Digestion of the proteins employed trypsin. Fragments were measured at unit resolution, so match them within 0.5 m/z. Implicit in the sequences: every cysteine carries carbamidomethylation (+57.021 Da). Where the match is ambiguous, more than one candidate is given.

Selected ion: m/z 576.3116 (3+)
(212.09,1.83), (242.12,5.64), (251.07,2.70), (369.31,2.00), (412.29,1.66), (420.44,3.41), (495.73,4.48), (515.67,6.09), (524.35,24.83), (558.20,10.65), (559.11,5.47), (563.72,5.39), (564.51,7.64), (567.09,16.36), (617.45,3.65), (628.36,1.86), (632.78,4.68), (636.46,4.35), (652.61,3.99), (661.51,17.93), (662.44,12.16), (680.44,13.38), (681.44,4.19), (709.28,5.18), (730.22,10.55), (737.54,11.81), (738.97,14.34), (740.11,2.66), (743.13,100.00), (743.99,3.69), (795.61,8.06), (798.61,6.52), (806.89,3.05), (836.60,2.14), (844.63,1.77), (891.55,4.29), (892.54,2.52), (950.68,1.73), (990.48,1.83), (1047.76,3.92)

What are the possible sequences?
{"HIQDSVPNVTTDVR[Label:13C(6)15N(4)]K[Label:13C(6)15N(2)]": "high, 99%"}

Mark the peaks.
420.44 → y(3)
524.35 → y(9)^2
617.45 → y(11)^2
636.46 → y(5)
680.44 → b(6)
681.44 → b(6)+i
730.22 → y(13)-18^2
737.54 → y(6)
738.97 → y(13)^2
795.61 → y(14)^2
836.60 → y(7)
891.55 → b(8)
892.54 → b(8)+i
950.68 → y(8)
1047.76 → y(9)

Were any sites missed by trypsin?
Count: 0.

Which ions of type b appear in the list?
b6 and b8.

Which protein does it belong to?
Serine/threonine-protein kinase PrkC (prkC, A6QGC0), residues 221 to 235.

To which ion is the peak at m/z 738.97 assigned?
At m/z 738.97: y(13)^2, corresponding to the last 13 residues (QDSVPNVTTDVRK), charge 2+.